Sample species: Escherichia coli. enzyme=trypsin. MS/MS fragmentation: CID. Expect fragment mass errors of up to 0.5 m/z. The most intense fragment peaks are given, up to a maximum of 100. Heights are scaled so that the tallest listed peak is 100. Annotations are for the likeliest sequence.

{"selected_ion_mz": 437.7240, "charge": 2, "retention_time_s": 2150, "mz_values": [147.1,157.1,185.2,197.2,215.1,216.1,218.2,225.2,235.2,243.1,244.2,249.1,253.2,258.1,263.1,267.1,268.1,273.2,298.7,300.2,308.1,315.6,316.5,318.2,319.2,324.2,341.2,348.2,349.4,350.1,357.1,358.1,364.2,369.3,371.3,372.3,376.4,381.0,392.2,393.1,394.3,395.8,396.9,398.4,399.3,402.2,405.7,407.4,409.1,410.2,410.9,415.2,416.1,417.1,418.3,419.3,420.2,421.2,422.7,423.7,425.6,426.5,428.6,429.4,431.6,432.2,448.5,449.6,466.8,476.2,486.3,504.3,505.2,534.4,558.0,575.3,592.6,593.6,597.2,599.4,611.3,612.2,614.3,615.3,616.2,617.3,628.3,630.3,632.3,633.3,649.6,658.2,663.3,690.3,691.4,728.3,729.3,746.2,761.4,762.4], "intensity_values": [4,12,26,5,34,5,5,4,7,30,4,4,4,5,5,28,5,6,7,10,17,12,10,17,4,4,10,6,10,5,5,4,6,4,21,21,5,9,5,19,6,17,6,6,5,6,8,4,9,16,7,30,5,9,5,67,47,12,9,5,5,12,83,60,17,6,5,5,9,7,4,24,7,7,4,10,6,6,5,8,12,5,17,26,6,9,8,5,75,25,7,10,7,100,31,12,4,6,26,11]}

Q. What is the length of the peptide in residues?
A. Its length is 7 residues.

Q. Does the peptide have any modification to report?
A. None to report.

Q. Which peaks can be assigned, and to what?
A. 147.1 (y1), 215.1 (a2), 225.2 (b2-H2O), 243.1 (b2), 300.2 (y3-H2O), 318.2 (y3), 371.3 (b3), 428.6 (precursor-H2O²⁺), 504.3 (y4), 505.2 (y4 isotope), 614.3 (b5), 615.3 (y5-NH3), 616.2 (y5-NH3 isotope), 632.3 (y5), 633.3 (y5 isotope), 728.3 (b6), 729.3 (b6 isotope), 761.4 (y6), 762.4 (y6 isotope)

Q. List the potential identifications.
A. LEQWGNK, probability 98%

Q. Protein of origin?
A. IpaH-like protein (Z2240, A0A4P8BBL1), residues 35 to 41.

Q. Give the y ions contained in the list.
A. y1, y3, y4, y5 and y6.

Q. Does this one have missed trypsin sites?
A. Zero missed sites.

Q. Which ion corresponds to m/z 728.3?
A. The m/z 728.3 peak is b6, meaning the first 6 residues (LEQWGN), charge 1+.